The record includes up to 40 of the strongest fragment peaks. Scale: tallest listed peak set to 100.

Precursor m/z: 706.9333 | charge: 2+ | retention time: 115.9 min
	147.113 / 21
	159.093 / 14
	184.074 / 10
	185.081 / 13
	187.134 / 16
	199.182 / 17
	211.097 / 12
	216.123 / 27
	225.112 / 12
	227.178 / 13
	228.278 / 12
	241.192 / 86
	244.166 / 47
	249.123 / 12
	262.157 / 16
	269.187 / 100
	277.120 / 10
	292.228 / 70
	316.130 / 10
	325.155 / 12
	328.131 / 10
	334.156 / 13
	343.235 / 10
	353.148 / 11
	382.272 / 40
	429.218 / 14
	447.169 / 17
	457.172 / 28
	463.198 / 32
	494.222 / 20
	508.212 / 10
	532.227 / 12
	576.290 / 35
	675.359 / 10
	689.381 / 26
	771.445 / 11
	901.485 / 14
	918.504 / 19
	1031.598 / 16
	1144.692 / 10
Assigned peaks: 147.113: y1, 244.166: y2, 343.235: y3, 771.445: y6, 918.504: y7, 1031.598: y8, 1144.692: y9, 269.187: b2, 382.272: b3, 901.485: y7-NH3, 241.192: a2, 199.182: internal-LL-CO, 227.178: internal-LL, 316.130: internal-WE, 334.156: internal-FW, 429.218: internal-WEI, 463.198: internal-FWE, 159.093: W immonium
Best candidate: [Acetyl]-LLLIFWEIVPK, probability 0.85
Modifications: acetylation on the N-terminus | Calculated mass: 1411.8479 Da | Error: +2.9 ppm | Matched intensity: 55% | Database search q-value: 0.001 | Neutral mass: 1411.852 Da

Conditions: organism=Bombyx mori. Digestion was done with trypsin. Peptides were fragmented with HCD and the spectra were recorded on Orbitrap Exploris 480.